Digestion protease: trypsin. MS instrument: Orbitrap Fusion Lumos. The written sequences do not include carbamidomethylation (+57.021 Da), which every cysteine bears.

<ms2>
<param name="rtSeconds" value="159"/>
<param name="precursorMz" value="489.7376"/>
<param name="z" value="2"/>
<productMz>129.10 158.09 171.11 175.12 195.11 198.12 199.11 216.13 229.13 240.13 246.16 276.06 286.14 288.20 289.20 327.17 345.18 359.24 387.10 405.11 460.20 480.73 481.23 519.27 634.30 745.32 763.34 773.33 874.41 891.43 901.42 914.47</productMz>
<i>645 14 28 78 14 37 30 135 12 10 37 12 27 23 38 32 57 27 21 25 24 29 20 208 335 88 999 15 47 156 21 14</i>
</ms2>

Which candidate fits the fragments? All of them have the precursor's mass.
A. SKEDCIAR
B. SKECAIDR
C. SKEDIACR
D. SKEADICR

Option A. Matching the b and y ions to the spectrum gives 10 for A, 6 for B, 8 for C and 6 for D.

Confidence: 99%
Ions assigned: 763.34 [y(6)], 634.30 [y(5)], 519.27 [y(4)], 891.43 [y(7)], 216.13 [b(2)], 745.32 [y(6)-H2O], 175.12 [y(1)], 345.18 [b(3)], 874.41 [y(7)-NH3], 198.12 [b(2)-H2O], 246.16 [y(2)], 327.17 [b(3)-H2O], 199.11 [b(2)-NH3], 480.73 [prec-H2O^2], 359.24 [y(3)], 405.11 [int. EDC], 460.20 [b(4)], 387.10 [int. EDC-H2O], 481.23 [prec-NH3^2], 158.09 [y(1)-NH3], 229.13 [y(2)-NH3], 276.06 [int. DC]